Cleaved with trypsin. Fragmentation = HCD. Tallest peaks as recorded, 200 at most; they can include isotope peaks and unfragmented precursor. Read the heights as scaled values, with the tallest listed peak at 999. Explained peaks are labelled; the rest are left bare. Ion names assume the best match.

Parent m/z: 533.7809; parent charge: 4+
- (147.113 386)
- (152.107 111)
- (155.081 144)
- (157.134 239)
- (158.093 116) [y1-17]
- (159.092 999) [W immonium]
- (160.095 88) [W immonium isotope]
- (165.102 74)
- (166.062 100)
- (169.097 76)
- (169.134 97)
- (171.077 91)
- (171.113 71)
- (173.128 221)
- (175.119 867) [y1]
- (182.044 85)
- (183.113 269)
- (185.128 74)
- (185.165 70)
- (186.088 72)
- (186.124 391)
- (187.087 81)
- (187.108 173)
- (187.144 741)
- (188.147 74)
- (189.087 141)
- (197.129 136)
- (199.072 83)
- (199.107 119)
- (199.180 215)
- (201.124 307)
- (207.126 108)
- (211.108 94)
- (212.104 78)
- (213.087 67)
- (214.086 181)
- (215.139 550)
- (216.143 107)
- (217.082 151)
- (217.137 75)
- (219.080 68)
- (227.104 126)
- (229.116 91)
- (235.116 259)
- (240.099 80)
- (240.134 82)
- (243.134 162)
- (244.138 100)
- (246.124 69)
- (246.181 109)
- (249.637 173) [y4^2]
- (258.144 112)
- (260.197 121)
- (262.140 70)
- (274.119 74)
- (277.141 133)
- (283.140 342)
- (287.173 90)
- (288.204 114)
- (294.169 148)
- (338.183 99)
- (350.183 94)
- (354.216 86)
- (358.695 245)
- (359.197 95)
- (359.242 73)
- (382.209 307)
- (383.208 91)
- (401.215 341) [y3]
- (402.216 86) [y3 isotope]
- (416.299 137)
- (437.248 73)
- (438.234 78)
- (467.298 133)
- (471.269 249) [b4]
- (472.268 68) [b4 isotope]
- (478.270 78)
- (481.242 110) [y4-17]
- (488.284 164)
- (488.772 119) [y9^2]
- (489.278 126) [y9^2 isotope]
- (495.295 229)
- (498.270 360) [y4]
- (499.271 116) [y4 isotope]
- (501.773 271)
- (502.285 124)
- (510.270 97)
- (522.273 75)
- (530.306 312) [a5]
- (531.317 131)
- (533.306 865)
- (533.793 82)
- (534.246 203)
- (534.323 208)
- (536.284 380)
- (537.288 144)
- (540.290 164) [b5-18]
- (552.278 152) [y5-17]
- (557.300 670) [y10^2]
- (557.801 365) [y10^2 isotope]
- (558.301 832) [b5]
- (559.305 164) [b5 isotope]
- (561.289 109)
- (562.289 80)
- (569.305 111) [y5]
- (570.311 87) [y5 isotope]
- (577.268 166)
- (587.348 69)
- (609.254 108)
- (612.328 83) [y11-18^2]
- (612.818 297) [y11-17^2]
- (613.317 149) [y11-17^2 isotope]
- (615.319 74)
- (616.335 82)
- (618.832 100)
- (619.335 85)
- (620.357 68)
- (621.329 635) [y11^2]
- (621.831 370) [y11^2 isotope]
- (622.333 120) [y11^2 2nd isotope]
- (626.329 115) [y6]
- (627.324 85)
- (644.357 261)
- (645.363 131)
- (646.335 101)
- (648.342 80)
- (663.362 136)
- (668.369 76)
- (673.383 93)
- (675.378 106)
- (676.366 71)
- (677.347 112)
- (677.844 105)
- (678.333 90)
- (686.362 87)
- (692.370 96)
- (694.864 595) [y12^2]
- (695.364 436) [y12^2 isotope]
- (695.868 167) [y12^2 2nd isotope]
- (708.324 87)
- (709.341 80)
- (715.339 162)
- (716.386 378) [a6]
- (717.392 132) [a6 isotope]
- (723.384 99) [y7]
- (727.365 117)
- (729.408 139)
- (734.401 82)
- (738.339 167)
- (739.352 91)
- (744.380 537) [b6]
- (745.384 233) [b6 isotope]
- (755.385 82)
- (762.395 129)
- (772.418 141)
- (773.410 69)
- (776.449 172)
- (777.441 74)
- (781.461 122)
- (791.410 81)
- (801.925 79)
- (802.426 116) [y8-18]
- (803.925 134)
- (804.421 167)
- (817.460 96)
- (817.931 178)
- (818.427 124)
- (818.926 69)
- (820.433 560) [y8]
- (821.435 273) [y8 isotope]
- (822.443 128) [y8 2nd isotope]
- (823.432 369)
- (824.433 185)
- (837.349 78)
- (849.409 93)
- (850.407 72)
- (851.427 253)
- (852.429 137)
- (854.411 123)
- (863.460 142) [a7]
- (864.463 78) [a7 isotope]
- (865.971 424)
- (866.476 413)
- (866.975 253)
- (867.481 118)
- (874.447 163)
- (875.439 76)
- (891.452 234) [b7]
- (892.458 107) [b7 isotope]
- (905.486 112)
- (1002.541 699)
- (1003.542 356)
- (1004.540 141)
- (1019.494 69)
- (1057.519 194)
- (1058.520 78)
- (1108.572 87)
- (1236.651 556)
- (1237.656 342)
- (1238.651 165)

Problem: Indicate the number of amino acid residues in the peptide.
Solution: Length: 18 residues.

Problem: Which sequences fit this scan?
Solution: {"SRLNSWFQHRPPGAPPER": "very high, 99%"}
Further peaks fit a co-eluting peptide: LTGKPGQVLPHPELC[Carbamidomethyl]TVRK, 4+, precursor 533.30. Ions: y1 147.11, b2 215.14, y5 663.36, y6 776.45, b8 781.46, y7 905.49, y8 1002.54, y10 1236.65